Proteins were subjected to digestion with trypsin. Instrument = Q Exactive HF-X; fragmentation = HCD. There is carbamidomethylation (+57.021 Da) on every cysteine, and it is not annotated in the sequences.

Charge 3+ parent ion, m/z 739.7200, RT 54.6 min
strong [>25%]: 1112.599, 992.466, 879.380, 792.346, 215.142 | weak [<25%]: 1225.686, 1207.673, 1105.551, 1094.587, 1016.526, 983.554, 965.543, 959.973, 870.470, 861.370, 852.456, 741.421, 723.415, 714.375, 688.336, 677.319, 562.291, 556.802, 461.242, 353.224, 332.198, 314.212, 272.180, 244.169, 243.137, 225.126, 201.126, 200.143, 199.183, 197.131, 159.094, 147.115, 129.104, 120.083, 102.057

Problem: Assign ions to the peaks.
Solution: {"147.115": "y1 +K", "332.198": "y3 +NA", "461.242": "y4 +E", "562.291": "y5 +T", "677.319": "y6 +D", "792.346": "y7 +D", "879.380": "y8 +S", "992.466": "y9 +L", "1105.551": "y10 +L", "243.137": "b2 +EL", "741.421": "b7", "870.470": "b8 +E", "983.554": "b9 +L", "1112.599": "b10 +E", "556.802": "b10^2", "1225.686": "b11 +L", "129.104": "y1-18", "200.143": "y2-18", "201.126": "y2-17", "861.370": "y8-18", "225.126": "b2-18", "723.415": "b7-18", "852.456": "b8-18", "965.543": "b9-18", "1094.587": "b10-18", "1207.673": "b11-18", "102.057": "a1", "215.142": "a2", "314.212": "LLS internal"}

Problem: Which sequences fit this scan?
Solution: ELGVDKVELELLSDDTENAK [confident, 99%]

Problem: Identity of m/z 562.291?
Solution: The peak at m/z 562.291 is y5: the last 5 residues (TENAK), charge 1+.

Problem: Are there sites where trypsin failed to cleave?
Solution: 1; cleavage was missed after K6.